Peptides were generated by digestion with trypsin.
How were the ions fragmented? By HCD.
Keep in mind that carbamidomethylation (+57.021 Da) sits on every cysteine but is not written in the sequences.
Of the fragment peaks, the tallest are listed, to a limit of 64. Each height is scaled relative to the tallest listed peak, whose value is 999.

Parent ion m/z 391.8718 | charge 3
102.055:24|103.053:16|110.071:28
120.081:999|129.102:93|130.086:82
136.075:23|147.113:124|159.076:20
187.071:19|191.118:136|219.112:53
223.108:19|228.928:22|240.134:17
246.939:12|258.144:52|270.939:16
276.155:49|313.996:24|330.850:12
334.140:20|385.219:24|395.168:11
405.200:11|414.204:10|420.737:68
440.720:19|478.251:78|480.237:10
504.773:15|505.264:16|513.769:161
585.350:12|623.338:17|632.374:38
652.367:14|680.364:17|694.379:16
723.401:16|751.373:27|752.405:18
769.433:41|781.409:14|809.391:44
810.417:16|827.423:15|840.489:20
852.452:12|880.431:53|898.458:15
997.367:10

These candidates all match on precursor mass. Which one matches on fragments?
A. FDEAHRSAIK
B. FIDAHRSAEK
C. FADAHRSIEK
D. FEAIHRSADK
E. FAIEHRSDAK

C, namely FADAHRSIEK. Number of matched b and y ions: 2 for A, 6 for B, 11 for C, 2 for D and 4 for E.

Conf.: 0.99
Peaks accounted for: {"E immonium": 102.055, "H immonium": 110.071, "F immonium": 120.081, "y1-18": 129.102, "y1-17": 130.086, "y1": 147.113, "AD-28 internal": 159.076, "AD internal": 187.071, "a2": 191.118, "b2": 219.112, "y2-18": 258.144, "y2": 276.155, "b3": 334.140, "y6(2+)": 385.219, "ADAH internal": 395.168, "y7(2+)": 420.737, "b8-18(2+)": 440.720, "y8(2+)": 478.251, "y9(2+)": 513.769, "y5": 632.374, "y6-17": 752.405, "y6": 769.433, "b8": 898.458}